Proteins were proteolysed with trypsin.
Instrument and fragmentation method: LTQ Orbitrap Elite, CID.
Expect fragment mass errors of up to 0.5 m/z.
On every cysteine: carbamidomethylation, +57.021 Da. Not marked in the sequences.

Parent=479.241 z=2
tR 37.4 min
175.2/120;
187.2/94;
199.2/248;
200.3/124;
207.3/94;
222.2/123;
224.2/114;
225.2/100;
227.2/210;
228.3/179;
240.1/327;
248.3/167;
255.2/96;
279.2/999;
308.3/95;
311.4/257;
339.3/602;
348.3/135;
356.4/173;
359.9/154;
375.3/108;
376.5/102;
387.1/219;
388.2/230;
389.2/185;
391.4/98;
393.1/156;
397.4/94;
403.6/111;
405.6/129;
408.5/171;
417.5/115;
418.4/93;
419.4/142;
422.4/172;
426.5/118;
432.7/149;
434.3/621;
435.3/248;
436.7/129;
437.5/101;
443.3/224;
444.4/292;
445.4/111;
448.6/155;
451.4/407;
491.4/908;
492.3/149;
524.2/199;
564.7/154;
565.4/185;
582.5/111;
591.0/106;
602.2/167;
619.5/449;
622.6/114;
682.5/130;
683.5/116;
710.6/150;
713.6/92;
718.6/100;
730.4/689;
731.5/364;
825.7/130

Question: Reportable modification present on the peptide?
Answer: Yes, report cyclisation to pyroglutamate on the N-terminus.

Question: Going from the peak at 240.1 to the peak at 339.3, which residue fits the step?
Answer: The two peaks differ by 99.2; this matches valine (V), residue mass 99.1.

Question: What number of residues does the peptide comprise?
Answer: Length: 8 residues.

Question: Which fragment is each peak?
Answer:
248.3  y2
434.3  y3
491.4  y4
619.5  y5
718.6  y6
359.9  y6(2+)
240.1  b2
339.3  b3
524.2  b5
222.2  b2-H2O
311.4  a3
435.3  y3+i
492.3  y4+i

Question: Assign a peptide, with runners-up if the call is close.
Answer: [-17.0265]-QQVQGWTK
How sure: confident, 98%

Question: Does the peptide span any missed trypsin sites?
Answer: No missed cleavages.

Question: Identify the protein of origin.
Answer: Protein argonaute-2 (AGO2, Q9VUQ5), residues 108 to 115.

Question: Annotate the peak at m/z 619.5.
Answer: The ion at m/z 619.5 is y5, corresponding to the last 5 residues (QGWTK), charge 1+.